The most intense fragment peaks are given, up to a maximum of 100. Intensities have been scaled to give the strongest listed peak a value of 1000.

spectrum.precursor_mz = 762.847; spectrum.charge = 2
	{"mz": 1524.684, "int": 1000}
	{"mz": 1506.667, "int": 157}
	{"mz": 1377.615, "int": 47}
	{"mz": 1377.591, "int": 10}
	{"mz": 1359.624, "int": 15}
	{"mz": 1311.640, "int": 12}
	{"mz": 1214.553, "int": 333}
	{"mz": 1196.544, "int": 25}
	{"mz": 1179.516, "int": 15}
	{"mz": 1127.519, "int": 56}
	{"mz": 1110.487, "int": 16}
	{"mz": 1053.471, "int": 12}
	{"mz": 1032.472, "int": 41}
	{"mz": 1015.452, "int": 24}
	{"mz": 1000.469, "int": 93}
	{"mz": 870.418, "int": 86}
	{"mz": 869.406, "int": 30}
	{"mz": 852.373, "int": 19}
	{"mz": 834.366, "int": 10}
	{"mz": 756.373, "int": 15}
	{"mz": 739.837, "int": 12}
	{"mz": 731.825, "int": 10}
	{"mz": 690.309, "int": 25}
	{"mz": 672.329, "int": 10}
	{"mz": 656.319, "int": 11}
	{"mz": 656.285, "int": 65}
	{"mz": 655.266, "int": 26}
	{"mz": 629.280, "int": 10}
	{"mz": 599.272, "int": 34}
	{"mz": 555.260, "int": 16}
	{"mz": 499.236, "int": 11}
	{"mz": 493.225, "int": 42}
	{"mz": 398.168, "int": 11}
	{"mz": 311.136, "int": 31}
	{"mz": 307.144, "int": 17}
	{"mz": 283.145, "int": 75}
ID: FYSQEK(hib)YWC(cam)K - highly likely
Modifications: hydroxyisobutyrylation on K6 and carbamidomethylation on C9 | Theoretical neutral mass: 1523.6755 Da | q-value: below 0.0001 | Protein match: Polymeric immunoglobulin receptor (Pigr, O70570) | Protein positions: 490-499 | Protein's organism: Mus musculus | Neutral mass: 1523.679 Da | Residues whose order the peaks leave open: Q4-E5, C9-K10
Peak identities: a2+ at 283.145 | y2+ at 307.144 | b2+ at 311.136 | b3+ at 398.168 | y3+ at 493.225 | y7-H2O++ at 555.260 | y8-NH3++ at 599.272 | b5+ at 655.266 | y4+ at 656.285 | b6-NH3+ at 852.373 | b6+ at 869.406 | y5+ at 870.418 | b7-NH3+ at 1015.452 | b7+ at 1032.472 | y7-NH3+ at 1110.487 | y7+ at 1127.519 | y8-H2O+ at 1196.544 | y8+ at 1214.553 | y9-H2O+ at 1359.624 | y9+ at 1377.615 | parent+ at 1524.684

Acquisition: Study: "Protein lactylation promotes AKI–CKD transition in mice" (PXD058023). Source species: Mus musculus. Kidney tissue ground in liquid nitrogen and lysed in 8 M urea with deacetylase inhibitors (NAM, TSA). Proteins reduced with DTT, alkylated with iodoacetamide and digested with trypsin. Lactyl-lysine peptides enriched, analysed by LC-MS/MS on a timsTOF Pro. Recorded for this sample: material: kidney. The protease here was trypsin. Instrument for these spectra: timsTOF Pro. Multiply charged fragments may be listed at their singly charged m/z, since the data were charge-deconvoluted.